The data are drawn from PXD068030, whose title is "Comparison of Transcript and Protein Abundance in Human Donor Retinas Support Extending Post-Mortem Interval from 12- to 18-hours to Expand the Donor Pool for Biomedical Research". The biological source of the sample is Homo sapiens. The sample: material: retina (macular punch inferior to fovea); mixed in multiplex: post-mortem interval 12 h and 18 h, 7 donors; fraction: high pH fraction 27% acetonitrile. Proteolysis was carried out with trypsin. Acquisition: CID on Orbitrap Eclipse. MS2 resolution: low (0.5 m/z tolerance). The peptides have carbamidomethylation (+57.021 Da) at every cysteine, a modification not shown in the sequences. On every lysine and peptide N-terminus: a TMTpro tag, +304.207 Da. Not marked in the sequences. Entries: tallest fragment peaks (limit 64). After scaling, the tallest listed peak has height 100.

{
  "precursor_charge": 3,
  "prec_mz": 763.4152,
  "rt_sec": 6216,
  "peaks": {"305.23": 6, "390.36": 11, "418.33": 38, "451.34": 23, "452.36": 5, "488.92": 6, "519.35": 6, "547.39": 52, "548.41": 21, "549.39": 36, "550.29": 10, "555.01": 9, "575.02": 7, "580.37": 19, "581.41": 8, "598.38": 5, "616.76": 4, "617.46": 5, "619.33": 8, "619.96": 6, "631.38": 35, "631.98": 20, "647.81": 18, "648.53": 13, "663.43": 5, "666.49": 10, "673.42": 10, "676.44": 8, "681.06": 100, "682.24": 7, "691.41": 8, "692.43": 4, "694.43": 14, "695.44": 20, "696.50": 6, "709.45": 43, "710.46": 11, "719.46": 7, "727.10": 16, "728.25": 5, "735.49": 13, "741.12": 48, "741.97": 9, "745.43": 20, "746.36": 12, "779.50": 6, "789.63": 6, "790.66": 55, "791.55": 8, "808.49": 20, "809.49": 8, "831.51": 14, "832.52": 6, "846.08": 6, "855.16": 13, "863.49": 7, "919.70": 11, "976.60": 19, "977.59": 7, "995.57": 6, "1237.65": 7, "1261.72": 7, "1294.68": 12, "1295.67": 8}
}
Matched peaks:
ion	m/z
y1 +K	451.34
y2 +E	580.37
y3 +E	709.45
y4 +V	808.49
b4	779.50
b4^2	390.36
b6 +SE	995.57
b7^2 +L	555.01
b8 +E	1237.65
b8^2	619.33
b9 +G	1294.68
b10^2 +W	741.12
b11^2 +V	790.66
b12^2 +E	855.16
b13^2 +E	919.70
y3-18	691.41
y5-18	976.60
b2-18	547.39
b12-18^2	846.08
b9^2 or y8^2	647.81
b2-18 13C	548.41
y2 13C	581.41
y3 13C	710.46
y4 13C	809.49
b9 13C	1295.67
Ranked matches:
- FLDVSELEGWVEEK (prob. 0.99)
Calculated mass: 2287.2233 Da | Mass error: +0.2 ppm | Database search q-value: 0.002 | Protein match: Spectrin beta chain, non-erythrocytic 5 (SPTBN5, Q9NRC6) | Precursor neutral mass: 2287.224 Da | Order not fixed by the main ion series: F1-V4, S5-E6